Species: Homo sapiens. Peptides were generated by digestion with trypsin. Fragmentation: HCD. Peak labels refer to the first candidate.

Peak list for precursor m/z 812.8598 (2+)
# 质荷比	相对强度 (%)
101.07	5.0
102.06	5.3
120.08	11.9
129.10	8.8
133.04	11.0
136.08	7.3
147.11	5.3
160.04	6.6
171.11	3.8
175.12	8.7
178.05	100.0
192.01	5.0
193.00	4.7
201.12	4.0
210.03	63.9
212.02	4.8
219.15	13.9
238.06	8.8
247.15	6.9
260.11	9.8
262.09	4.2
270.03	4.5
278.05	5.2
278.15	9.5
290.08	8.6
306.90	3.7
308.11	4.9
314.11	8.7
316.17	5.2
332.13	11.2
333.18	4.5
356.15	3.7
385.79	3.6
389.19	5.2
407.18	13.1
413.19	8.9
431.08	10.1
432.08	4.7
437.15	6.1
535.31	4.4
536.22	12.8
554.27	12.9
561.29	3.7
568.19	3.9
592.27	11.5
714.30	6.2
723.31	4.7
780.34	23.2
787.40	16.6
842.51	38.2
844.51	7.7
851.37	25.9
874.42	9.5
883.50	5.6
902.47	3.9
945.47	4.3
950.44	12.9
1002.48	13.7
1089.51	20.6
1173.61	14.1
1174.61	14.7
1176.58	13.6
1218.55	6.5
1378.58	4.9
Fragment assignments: 147.11: y1 | 333.18: y3 | 561.29: y5 | 787.40: y7 | 874.42: y8 | 945.47: y9 | 1002.48: y10 | 1089.51: y11 | 1218.55: y12 | 1378.58: y13 | 247.15: b2 | 407.18: b3 | 536.22: b4 | 129.10: y1-H2O | 219.15: a2 | 356.15: int PEE | 437.15: int FC(+57.02)E | 102.06: immonium E | 120.08: immonium F | 133.04: immonium C(cam)
Sequence: VFC(+57.02)ESGASPEEVADK 99%
Mods: carbamidomethylation on C3
Formula: C68H105N17O27S
Theoretical neutral mass: 1623.7087 Da
Share of listed intensity explained: 26%
Cleavages seen: 10 of 14
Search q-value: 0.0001
Protein match: Threonine synthase-like 1 (THNSL1, Q8IYQ7)
Residues: 201-215
Residues the ladder does not order: V1-F2, P9-E10, E11-V12, A13-D14